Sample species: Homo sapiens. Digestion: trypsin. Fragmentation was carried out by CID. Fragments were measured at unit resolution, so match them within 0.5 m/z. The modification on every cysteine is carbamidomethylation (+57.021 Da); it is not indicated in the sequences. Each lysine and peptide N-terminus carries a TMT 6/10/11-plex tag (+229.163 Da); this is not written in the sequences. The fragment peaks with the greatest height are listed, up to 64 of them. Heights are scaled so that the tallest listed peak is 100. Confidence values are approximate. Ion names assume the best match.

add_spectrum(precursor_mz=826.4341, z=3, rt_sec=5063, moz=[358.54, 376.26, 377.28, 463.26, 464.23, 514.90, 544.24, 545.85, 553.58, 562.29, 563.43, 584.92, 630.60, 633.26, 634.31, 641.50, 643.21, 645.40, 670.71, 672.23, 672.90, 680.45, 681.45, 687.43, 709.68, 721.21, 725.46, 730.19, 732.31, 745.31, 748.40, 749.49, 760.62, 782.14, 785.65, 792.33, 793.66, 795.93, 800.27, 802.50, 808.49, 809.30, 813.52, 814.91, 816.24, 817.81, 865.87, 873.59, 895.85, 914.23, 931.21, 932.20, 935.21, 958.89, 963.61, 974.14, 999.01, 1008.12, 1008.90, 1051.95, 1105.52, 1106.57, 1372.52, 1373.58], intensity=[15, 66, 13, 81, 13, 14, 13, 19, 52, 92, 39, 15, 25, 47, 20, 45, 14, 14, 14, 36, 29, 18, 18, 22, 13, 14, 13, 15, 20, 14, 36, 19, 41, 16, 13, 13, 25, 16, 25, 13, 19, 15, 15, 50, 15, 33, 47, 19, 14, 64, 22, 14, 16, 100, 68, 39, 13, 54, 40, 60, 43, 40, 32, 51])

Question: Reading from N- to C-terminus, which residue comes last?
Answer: Lysine [K].

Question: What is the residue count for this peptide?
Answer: Length: 17 residues.

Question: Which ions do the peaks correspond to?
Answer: 376.26 [y1+], 377.28 [y1+ isotope], 463.26 [y2+], 464.23 [y2+ isotope], 562.29 [y3+], 563.43 [y3+ isotope], 725.46 [y10++], 748.40 [y4+], 749.49 [y4+ isotope], 792.33 [b12++], 816.24 [b5+], 865.87 [b13++], 895.85 [y13++], 931.21 [b6+ or y14++], 958.89 [b14++], 999.01 [b15-H2O++], 1008.12 [b15++], 1051.95 [b16++], 1105.52 [y7+], 1372.52 [b10+]

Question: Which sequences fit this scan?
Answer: QEEAEDPACIPIFWVSK
Probability correct: 0.99

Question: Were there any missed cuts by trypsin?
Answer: It has none.

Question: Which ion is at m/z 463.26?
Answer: The m/z 463.26 peak is y2+, meaning the last 2 residues (SK), charge 1+.